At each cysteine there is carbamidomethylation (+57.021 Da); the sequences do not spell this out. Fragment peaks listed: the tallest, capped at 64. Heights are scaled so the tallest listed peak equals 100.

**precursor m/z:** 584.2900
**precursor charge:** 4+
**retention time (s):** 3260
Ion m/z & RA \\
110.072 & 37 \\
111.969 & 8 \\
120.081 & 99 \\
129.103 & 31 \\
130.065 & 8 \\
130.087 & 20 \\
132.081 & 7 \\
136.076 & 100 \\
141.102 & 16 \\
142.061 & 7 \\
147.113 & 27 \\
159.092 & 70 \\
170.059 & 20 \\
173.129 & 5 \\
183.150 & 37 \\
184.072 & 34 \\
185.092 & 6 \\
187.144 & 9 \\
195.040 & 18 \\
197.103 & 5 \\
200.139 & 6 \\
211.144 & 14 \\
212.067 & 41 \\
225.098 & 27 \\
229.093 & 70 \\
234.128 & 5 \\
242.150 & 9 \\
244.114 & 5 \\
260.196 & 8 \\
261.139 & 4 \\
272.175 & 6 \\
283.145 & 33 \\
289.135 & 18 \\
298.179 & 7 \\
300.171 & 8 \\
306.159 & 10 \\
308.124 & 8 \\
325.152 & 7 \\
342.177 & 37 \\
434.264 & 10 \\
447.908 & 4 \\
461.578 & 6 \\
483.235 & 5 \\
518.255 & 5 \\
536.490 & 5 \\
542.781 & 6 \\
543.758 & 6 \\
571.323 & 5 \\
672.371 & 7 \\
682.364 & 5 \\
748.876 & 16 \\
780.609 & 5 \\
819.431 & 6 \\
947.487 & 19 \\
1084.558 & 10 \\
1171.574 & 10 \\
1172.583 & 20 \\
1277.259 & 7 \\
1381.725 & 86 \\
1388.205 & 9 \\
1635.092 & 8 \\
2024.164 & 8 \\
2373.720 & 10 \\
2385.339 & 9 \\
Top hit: NNLWFYDPISHQFTHSSIK, probability 99%
Modified residues: none
Error: +3.4 ppm
Share of listed intensity explained: 71%
Bonds covered: 13 of 18
Source protein: Uncharacterized protein TP-0789 domain-containing protein (TPE_1911, S5ZVP8)
Residues: 97-115
Neutral mass: 2333.131 Da
Labelled peaks:
136.08	Imm-Y
120.08	Imm-F
1381.73	y12+
159.09	Imm-W
229.09	b2+
212.07	b2-NH3+
342.18	b3+
110.07	Imm-H
183.15	internal-PI-CO
129.10	y1-H2O+
147.11	y1+
225.10	internal-SH
130.09	y1-NH3+
947.49	y8+
748.88	y13++
211.14	internal-PI
1084.56	y9+
434.26	y4+
1171.57	y10+
260.20	y2+
300.17	internal-LW
672.37	y6+
298.18	internal-PIS
325.15	b3-NH3+
542.78	y9++
819.43	y7+
272.18	internal-LW-CO
682.36	y12-H2O++
571.32	y5+
197.10	internal-SH-CO

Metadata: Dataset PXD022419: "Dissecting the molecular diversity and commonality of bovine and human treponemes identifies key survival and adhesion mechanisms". Peptides were generated by digestion with trypsin. The instrument in this experiment was Q Exactive.